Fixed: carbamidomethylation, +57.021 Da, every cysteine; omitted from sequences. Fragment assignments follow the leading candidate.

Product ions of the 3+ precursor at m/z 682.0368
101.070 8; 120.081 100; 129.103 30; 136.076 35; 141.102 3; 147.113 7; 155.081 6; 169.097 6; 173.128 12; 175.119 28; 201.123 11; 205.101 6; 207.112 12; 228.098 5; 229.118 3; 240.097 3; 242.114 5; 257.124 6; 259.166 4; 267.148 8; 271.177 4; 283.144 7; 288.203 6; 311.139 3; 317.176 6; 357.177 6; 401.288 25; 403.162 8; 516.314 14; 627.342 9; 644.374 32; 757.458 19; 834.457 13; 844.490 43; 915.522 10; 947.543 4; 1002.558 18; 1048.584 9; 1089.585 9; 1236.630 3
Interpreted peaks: {"imm F": 120.081, "y7": 844.490, "imm Y": 136.076, "y5": 644.374, "y1": 175.119, "y3": 401.288, "y6": 757.458, "y9": 1002.558, "y4": 516.314, "SL-CO internal": 173.128, "SL internal": 201.123, "y8": 915.522, "y5-NH3": 627.342, "y10": 1089.585, "imm Q": 101.070, "YF-CO internal": 283.144, "QQ internal": 257.124, "LQD internal": 357.177, "y2": 288.203, "y2-NH3": 271.177, "YF internal": 311.139, "DI internal": 229.118}
ID: LKQQYFFSSASLQDILR
Reliability: 99%
Could also be: none
Modifications: none; Molecular formula: C94H146N24O27; Calculated monoisotopic mass: 2043.0789 Da; Mass error: +4.7 ppm; Explained intensity: 75%; Cleavages seen: 10 of 16; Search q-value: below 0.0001; Source protein: Alpha-1,4 glucan phosphorylase (glgP, A0A0B7H314); Location: 280-296; Order not fixed by the main ion series: L1-F7

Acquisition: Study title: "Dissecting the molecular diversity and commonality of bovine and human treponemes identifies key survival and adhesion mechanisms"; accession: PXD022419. Recorded for this sample: material: cell pellet. The protein sample was treated with trypsin for digestion. Source instrument: Q Exactive.